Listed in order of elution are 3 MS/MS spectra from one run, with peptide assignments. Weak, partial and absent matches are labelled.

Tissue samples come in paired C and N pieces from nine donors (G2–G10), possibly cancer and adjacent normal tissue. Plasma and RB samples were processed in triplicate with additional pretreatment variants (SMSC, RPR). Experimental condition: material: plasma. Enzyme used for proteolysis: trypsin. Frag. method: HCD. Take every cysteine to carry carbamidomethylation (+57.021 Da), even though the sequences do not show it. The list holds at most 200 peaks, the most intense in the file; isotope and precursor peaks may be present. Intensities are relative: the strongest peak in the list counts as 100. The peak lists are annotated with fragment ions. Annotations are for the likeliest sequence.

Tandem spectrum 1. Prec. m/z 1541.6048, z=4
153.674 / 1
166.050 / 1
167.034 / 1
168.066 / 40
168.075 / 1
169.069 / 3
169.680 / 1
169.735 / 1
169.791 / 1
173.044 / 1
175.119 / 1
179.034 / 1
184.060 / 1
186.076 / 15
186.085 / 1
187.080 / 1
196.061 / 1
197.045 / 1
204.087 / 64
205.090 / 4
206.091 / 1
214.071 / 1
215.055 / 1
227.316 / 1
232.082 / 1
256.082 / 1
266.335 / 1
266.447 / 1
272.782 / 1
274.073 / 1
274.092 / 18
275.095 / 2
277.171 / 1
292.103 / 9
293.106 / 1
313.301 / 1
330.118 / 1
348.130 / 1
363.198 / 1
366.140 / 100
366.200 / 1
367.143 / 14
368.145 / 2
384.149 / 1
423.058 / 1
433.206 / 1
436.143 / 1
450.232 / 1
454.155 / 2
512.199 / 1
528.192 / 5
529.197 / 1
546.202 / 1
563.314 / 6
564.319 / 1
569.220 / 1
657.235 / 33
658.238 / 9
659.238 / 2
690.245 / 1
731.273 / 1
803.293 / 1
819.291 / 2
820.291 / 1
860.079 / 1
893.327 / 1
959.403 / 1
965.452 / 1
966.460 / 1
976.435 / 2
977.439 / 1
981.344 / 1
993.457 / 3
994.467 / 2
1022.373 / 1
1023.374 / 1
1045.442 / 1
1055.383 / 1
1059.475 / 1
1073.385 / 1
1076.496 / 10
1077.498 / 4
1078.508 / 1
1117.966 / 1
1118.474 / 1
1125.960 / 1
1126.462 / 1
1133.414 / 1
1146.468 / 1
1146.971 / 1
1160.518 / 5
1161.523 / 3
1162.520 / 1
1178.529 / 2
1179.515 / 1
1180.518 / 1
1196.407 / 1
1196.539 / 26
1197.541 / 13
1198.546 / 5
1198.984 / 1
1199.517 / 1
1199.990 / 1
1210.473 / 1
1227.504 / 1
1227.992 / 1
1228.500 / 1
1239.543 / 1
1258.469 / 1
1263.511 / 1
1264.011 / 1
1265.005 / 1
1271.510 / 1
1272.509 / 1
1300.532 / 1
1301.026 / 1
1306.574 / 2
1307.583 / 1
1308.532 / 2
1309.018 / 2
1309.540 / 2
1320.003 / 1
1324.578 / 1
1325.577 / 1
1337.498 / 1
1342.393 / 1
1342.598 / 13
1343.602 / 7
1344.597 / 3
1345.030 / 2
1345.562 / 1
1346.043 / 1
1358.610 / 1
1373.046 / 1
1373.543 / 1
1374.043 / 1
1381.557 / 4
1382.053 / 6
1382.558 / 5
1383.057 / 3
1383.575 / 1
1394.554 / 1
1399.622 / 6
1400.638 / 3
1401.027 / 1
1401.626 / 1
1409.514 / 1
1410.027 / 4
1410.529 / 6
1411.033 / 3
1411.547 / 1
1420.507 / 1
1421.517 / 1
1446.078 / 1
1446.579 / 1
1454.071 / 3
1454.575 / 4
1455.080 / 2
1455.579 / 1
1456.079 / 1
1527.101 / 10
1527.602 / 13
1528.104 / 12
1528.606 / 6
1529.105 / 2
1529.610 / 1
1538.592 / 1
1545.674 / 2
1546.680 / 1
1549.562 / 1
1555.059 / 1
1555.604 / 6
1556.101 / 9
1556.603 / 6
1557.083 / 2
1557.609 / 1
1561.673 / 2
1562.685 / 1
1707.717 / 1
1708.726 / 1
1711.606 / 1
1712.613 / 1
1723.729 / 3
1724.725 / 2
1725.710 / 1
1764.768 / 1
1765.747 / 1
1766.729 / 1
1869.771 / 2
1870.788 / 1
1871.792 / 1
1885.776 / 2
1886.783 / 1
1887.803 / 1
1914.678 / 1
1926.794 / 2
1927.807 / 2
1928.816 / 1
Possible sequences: unknown
Measured neutral mass: 6162.390 Da

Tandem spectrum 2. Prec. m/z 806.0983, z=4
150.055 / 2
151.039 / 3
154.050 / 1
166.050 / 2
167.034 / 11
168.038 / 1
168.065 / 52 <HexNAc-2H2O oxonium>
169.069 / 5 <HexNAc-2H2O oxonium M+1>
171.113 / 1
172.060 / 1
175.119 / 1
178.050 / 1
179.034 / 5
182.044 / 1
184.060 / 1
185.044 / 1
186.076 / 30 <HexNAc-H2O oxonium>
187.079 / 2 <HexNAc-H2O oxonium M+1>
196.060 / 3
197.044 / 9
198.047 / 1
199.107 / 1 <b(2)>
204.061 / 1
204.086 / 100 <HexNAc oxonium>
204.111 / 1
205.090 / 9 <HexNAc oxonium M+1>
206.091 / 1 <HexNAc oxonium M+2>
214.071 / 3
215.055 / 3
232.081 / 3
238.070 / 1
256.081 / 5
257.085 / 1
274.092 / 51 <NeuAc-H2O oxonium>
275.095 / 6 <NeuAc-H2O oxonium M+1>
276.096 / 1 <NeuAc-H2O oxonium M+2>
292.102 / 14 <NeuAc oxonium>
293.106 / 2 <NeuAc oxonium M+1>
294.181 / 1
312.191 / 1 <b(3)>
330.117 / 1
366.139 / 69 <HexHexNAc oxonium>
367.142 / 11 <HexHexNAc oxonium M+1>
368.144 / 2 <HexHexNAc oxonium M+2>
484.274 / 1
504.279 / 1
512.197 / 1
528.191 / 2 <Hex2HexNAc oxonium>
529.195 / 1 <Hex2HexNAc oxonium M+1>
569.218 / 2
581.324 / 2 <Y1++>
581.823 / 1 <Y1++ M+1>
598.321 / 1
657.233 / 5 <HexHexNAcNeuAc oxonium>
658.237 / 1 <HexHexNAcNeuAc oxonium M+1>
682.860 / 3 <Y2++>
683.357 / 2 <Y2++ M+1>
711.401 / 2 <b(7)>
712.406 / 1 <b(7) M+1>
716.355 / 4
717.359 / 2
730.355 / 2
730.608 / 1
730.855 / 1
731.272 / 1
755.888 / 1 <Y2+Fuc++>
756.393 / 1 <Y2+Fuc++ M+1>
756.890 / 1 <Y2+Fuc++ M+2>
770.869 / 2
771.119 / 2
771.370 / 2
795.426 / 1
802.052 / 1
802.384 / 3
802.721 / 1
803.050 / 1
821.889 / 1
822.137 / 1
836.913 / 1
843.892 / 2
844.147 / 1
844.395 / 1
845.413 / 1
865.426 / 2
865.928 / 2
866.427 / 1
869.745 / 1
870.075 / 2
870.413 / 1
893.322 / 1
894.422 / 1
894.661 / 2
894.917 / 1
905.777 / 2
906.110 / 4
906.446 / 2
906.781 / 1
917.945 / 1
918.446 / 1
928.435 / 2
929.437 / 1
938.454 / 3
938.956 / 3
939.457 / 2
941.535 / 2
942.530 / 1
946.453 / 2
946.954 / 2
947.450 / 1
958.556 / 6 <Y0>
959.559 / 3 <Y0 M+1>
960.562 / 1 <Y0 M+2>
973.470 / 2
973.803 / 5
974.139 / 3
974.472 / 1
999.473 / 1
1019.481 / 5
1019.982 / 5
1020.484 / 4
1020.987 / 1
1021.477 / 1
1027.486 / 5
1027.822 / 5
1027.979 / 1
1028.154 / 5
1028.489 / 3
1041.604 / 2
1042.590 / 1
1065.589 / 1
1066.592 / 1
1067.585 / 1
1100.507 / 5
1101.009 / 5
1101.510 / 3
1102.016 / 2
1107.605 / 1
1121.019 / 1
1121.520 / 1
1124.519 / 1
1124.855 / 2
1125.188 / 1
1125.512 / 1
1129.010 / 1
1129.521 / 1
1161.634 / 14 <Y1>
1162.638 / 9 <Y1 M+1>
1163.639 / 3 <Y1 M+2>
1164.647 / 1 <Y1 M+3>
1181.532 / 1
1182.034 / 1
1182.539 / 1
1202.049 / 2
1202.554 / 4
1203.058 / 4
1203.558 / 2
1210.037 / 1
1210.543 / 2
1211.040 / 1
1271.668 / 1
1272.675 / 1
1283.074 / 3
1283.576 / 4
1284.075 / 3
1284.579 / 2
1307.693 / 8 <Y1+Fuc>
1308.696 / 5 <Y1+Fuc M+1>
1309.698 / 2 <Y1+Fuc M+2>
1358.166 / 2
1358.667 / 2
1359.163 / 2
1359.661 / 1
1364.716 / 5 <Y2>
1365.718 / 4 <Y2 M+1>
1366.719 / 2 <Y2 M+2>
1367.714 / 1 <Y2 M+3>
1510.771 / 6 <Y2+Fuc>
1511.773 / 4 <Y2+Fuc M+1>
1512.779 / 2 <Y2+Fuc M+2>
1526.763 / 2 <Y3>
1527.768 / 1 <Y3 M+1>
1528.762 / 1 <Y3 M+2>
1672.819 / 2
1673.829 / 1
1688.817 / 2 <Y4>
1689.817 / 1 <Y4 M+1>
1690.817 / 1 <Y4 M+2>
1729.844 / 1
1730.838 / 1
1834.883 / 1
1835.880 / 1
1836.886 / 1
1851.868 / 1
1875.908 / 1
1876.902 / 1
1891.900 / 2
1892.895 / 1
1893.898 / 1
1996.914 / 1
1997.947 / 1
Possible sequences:
- TPLTAN(+2262.81)ITK (90%)
Monoisotopic mass: 3220.3638 Da
Matched intensity: 63%
Measured neutral mass: 3220.364 Da
Stretches of unproven order: T1-P2, T4-I7, T8-K9

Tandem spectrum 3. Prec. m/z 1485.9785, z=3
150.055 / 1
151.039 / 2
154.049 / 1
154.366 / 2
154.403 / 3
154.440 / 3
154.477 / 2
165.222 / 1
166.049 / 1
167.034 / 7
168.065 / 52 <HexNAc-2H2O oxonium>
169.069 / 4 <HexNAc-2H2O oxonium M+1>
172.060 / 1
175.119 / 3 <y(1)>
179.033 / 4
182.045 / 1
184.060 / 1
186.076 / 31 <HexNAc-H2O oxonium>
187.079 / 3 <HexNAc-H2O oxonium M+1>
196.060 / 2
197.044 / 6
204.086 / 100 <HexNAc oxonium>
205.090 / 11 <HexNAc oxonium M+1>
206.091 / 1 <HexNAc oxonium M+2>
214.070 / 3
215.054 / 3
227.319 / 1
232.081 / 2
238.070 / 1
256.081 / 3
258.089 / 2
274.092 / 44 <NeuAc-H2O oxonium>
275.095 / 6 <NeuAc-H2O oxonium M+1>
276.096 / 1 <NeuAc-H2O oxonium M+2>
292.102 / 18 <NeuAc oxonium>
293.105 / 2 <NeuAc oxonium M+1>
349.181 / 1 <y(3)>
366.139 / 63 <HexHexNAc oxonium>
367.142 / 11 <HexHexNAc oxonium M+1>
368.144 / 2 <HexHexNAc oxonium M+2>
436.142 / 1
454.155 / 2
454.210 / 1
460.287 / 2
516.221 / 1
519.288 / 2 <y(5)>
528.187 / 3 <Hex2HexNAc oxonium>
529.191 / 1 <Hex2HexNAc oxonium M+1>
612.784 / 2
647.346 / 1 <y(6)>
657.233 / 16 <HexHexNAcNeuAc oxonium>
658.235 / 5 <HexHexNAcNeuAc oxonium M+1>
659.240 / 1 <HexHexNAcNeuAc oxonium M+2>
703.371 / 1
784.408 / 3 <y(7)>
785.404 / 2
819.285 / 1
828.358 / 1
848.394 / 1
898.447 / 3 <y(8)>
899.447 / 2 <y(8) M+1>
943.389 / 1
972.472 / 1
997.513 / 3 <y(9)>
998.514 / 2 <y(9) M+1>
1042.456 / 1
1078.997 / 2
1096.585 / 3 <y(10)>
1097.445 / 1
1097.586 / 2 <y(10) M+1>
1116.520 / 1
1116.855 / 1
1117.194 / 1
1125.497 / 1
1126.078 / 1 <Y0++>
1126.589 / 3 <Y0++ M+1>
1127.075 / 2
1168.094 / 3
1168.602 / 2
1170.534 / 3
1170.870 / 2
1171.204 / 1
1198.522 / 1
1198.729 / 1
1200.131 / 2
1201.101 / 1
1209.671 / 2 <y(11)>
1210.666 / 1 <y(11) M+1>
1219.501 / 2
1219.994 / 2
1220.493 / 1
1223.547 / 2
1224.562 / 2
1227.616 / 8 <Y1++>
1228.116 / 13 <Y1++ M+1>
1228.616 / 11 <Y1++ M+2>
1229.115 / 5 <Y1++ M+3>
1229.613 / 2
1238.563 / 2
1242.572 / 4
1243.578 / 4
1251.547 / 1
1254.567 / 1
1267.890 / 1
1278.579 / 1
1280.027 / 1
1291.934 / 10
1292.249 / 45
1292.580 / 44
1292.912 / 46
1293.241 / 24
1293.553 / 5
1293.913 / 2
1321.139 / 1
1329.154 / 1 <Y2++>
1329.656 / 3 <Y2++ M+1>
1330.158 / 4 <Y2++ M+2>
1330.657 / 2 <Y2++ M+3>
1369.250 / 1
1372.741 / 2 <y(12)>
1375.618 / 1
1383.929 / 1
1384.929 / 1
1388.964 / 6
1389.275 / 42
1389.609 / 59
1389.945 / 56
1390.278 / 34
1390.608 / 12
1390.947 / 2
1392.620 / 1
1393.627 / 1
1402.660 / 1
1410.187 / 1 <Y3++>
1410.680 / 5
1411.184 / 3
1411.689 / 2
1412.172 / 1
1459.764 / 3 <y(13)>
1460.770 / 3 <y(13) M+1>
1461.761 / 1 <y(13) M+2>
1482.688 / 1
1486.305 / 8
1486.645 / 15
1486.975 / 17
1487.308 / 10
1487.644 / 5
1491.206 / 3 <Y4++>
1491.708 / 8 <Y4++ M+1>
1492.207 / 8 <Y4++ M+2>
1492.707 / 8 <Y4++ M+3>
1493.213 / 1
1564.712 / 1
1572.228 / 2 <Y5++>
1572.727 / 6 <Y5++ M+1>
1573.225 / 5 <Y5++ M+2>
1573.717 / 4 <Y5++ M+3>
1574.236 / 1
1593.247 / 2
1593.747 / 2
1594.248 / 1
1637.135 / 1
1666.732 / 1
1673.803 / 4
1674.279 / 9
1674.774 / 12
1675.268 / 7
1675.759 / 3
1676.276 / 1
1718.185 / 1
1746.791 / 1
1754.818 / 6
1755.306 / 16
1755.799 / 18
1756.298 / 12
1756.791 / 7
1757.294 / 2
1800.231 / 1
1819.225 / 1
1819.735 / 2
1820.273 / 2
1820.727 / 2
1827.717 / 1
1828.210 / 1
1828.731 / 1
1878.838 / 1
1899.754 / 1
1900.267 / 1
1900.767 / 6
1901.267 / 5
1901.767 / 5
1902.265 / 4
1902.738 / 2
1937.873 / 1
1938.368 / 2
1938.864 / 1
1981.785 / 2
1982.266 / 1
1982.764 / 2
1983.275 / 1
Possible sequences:
- KEGYSN(+2204.77)ISYIVVNHQGISSR (90%)
Monoisotopic mass: 4454.9117 Da
Matched intensity: 41%
Measured neutral mass: 4454.914 Da
Stretches of unproven order: K1-I7, G16-I17